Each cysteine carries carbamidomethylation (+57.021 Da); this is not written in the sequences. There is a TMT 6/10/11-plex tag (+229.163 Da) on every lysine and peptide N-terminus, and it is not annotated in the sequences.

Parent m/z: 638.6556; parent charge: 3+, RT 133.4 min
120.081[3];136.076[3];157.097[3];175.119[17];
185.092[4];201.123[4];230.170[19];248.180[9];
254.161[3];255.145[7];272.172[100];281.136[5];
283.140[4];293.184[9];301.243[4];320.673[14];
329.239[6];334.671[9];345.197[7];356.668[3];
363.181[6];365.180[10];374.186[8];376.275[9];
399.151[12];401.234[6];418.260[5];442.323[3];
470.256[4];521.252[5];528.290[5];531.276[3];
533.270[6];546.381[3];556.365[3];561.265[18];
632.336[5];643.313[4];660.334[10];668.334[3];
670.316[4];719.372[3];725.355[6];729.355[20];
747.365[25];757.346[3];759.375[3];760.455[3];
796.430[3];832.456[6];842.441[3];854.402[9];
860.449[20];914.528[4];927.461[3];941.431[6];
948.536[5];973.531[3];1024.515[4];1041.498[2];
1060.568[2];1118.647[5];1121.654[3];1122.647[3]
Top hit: GNCVSLLSPSPEGDPR, 0.99
Modified residues: only the fixed ones
Chemical formula: C77[13C]4H133N22[15N]O28S
Calculated mass: 1912.9516 Da
Bonds covered: 11 of 15
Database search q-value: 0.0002
Source protein: Endoglin (ENG, P17813)
Residues: 514-529
Species: Homo sapiens
Measured neutral mass: 1912.945 Da
Order not fixed by the main ion series: G1-N2, P11-D14
Peak identities:
120.081[3] <unknown>;136.076[3] <unknown>;157.097[3] <int. SP-CO>;175.119[17] <y1>;
185.092[4] <int. SP>;201.123[4] <int. SL>;230.170[19] <tag ion>;248.180[9] <unknown>;
254.161[3] <y2-H2O>;255.145[7] <y2-NH3>;272.172[100] <y2>;281.136[5] <unknown>;
283.140[4] <unknown>;293.184[9] <unknown>;301.243[4] <unknown>;320.673[14] <unknown>;
329.239[6] <unknown>;334.671[9] <unknown>;345.197[7] <unknown>;356.668[3] <unknown>;
363.181[6] <unknown>;365.180[10] <unknown>;374.186[8] <unknown>;376.275[9] <unknown>;
399.151[12] <int. PEGD>;401.234[6] <b2>;418.260[5] <unknown>;442.323[3] <unknown>;
470.256[4] <unknown>;521.252[5] <unknown>;528.290[5] <unknown>;531.276[3] <unknown>;
533.270[6] <a3>;546.381[3] <unknown>;556.365[3] <unknown>;561.265[18] <b3>;
632.336[5] <a4>;643.313[4] <b4-NH3>;660.334[10] <b4>;668.334[3] <unknown>;
670.316[4] <y6>;719.372[3] <a5>;725.355[6] <unknown>;729.355[20] <b5-H2O>;
747.365[25] <b5>;757.346[3] <y7>;759.375[3] <unknown>;760.455[3] <unknown>;
796.430[3] <unknown>;832.456[6] <a6>;842.441[3] <b6-H2O>;854.402[9] <y8>;
860.449[20] <b6>;914.528[4] <unknown>;927.461[3] <unknown>;941.431[6] <y9>;
948.536[5] <unknown>;973.531[3] <b7>;1024.515[4] <unknown>;1041.498[2] <unknown>;
1060.568[2] <b8>;1118.647[5] <unknown>;1121.654[3] <unknown>;1122.647[3] <unknown>

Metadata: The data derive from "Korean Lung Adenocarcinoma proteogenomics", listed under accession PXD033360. The analysed material came from Homo sapiens. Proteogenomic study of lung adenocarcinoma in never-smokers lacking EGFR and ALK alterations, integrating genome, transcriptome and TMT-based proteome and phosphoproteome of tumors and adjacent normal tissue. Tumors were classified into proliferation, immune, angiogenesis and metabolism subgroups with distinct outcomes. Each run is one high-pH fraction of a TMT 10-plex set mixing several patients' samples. The sample: material: lung tissue; clinical group: never-smoker lung adenocarcinoma without EGFR or ALK alteration; extract: tryptic peptides, high-pH reversed-phase fraction, global proteome; fraction: 10. The proteins had been digested by trypsin. Peptides were fragmented with HCD and the spectra were recorded on Q Exactive.